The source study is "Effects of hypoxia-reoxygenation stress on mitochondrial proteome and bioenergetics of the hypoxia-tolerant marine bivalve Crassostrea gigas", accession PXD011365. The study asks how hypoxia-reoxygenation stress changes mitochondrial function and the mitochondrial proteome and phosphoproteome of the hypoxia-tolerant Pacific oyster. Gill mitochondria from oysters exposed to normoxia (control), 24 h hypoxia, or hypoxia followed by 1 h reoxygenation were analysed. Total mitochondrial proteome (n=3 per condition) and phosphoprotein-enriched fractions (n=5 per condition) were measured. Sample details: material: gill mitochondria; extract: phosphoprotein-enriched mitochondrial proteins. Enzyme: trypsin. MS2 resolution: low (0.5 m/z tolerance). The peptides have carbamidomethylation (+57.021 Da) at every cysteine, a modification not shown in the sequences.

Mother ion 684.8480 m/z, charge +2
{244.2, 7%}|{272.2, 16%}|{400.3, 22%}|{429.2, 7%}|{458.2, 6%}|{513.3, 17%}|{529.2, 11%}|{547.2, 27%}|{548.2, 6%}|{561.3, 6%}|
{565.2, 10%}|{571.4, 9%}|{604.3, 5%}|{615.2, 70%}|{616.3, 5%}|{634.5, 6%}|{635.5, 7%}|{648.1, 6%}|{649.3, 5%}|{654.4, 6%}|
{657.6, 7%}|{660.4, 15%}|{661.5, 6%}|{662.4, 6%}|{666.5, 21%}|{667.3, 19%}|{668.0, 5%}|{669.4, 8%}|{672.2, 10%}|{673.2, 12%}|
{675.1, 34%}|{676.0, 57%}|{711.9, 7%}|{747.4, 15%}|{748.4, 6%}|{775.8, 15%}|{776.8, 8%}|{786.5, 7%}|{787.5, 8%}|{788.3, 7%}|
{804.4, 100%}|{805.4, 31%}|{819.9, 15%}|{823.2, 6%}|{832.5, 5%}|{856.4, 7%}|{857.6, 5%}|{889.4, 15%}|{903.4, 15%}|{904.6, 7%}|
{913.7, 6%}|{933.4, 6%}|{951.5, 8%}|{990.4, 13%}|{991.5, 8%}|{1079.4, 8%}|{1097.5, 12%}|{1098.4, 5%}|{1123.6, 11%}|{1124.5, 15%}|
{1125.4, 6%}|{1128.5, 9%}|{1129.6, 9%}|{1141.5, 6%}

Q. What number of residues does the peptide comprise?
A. Peptide length = 13 residues.

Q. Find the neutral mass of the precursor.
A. Take the m/z, subtract 1.00728, multiply what remains by 2, and you get 1367.681 Da.

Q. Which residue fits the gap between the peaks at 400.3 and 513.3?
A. A difference of 113.0 is observed; it matches leucine or isoleucine (L/I), residue mass 113.1.

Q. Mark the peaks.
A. 272.2 is y2 | 400.3 is y3 | 513.3 is y4 | 660.4 is y5 | 747.4 is y6 | 804.4 is y7 | 903.4 is y8 | 990.4 is y9 | 565.2 is b6 | 856.4 is b9 | 1097.5 is b11 | 786.5 is y7-H2O | 787.5 is y7-NH3 | 547.2 is b6-H2O | 604.3 is b7-H2O | 951.5 is b10-H2O | 1079.4 is b11-H2O | 676.0 is precursor-H2O(2+) | 548.2 is b6-H2O M+1 | 661.5 is y5 M+1 | 748.4 is y6 M+1 | 805.4 is y7 M+1 | 904.6 is y8 M+1 | 991.5 is y9 M+1 | 1098.4 is b11 M+1

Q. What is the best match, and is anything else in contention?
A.
1. YGGTSVGSFIQPR	99%

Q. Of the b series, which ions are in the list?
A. b6, b9 and b11.

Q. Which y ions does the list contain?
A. y2, y3, y4, y5, y6, y7, y8 and y9.

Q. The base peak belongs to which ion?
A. The ion y7 gives the peak at m/z 804.4; it corresponds to the last 7 residues (GSFIQPR), charge 1+.

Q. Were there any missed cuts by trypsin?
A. No missed sites.